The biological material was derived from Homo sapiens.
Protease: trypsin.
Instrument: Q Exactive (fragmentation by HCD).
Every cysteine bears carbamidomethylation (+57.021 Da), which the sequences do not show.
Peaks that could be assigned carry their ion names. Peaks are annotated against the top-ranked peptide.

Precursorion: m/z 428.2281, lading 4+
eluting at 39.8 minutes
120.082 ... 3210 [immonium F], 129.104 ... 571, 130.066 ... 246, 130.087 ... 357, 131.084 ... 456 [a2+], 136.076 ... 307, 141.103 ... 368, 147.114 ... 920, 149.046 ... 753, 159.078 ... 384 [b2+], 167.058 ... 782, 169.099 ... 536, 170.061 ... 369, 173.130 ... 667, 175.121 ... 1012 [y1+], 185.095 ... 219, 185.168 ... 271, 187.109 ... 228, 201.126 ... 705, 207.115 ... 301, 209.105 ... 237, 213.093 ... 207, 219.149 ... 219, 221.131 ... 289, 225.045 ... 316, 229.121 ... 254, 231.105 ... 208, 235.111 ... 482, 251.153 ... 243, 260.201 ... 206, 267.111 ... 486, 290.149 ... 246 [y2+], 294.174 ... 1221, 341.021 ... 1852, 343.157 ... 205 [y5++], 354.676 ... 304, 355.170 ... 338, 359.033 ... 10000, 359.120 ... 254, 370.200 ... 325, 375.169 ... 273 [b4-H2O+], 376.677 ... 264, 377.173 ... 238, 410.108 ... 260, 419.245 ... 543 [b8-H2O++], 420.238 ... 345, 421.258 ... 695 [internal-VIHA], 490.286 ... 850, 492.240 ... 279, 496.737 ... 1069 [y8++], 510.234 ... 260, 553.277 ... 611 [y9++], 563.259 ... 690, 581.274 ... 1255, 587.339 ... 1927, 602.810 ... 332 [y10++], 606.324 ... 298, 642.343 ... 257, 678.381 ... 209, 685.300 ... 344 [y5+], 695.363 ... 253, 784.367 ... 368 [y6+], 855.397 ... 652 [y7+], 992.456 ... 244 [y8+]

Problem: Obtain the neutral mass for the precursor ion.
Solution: The value is 1708.883 Da, the product of (m/z − 1.00728) and 4.

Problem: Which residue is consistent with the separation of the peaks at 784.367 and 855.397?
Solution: The match is alanine (A): gap 71.030, residue mass 71.037.

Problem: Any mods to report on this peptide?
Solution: No modifications to list.

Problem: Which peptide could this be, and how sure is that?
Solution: GTFSLVIHAVHEEDR
How sure: very strong

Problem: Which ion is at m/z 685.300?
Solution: The ion y5+ accounts for m/z 685.300: the last 5 residues (HEEDR), charge 1+.

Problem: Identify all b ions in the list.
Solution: b2.

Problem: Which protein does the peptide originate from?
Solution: Myosin light chain kinase, smooth muscle (MYLK, Q15746), residues 87 to 101.